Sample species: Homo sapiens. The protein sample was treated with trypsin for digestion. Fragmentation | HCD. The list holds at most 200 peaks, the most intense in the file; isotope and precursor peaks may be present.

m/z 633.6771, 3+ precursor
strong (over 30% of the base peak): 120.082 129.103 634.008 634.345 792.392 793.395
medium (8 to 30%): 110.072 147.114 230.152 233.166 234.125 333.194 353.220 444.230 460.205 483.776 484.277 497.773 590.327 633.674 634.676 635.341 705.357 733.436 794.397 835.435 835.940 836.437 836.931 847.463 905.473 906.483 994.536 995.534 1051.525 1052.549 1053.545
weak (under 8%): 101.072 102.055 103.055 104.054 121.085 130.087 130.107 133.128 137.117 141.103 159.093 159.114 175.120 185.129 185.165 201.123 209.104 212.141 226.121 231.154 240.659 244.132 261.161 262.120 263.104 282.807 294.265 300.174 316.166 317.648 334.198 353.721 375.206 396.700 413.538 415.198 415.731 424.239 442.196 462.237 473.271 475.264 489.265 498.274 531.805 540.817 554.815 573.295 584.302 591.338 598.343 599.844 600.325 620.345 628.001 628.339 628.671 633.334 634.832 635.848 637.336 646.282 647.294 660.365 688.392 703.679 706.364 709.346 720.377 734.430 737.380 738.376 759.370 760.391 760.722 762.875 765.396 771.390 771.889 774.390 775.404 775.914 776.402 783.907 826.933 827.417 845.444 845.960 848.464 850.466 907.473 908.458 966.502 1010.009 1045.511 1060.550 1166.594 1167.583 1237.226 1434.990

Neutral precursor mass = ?
The expression (m/z − 1.00728) × 3 evaluates to 1898.009 Da.

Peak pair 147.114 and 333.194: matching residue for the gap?
Between the peaks lies a gap of 186.080, matching tryptophan (W), for which the residue mass is 186.079.

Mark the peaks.
147.114 [y1]; 333.194 [y2]; 462.237 [y3]; 590.327 [y4]; 705.357 [y5]; 792.392 [y6]; 396.700 [y6 2+]; 905.473 [y7]; 1052.549 [y8]; 1166.594 [y9]; 771.390 [y12 2+]; 835.435 [y13 2+]; 230.152 [b2]; 473.271 [b4]; 620.345 [b5]; 733.436 [b6]; 847.463 [b7]; 424.239 [b7 2+]; 994.536 [b8]; 497.773 [b8 2+]; 783.907 [b13 2+]; 129.103 [y1-H2O]; 130.087 [y1-NH3]; 316.166 [y2-NH3]; 444.230 [y3-H2O]; 573.295 [y4-NH3]; 774.390 [y6-H2O]; 762.875 [y12-NH3 2+]; 826.933 [y13-NH3 2+]; 212.141 [b2-H2O]; 415.731 [b7-NH3 2+]; 489.265 [b8-NH3 2+]; 775.404 [b13-NH3 2+]; 628.001 [precursor-NH3 3+]; 633.674 [precursor 3+]; 201.123 [internal IS]; 233.166 [internal FI-CO]; 234.125 [internal NF-CO]; 244.132 [internal KD]; 261.161 [internal FI]; 262.120 [internal NF]; 263.104 [internal DF]; 375.206 [internal FIN]; 460.205 [internal SDKE]; 102.055 [immonium E]; 120.082 [immonium F]; 159.093 [immonium W]; 121.085 [immonium F isotope]; 130.107 [y1-H2O isotope]; 231.154 [b2 isotope]; 334.198 [y2 isotope]; 498.274 [b8 2+ isotope]; 628.339 [precursor-NH3 3+ isotope]; 628.671 [precursor-NH3 3+ 2nd isotope]; 634.008 [precursor 3+ isotope]; 634.345 [precursor 3+ 2nd isotope]; 634.676 [precursor 3+ 3rd isotope]; 706.364 [y5 isotope]; 771.889 [y12 2+ isotope]; 793.395 [y6 isotope]; 794.397 [y6 2nd isotope]; 835.940 [y13 2+ isotope]; 836.437 [y13 2+ 2nd isotope]; 848.464 [b7 isotope]; 906.483 [y7 isotope]; 995.534 [b8 isotope]; 1053.545 [y8 isotope]

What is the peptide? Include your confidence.
TKKDFINFISDKEWK
Assignment confidence: 99%

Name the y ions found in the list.
y1, y2, y3, y4, y5, y6, y7, y8, y9, y12 and y13.

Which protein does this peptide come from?
Thioredoxin-related transmembrane protein 1 (TMX1, Q9H3N1), residues 119 to 133.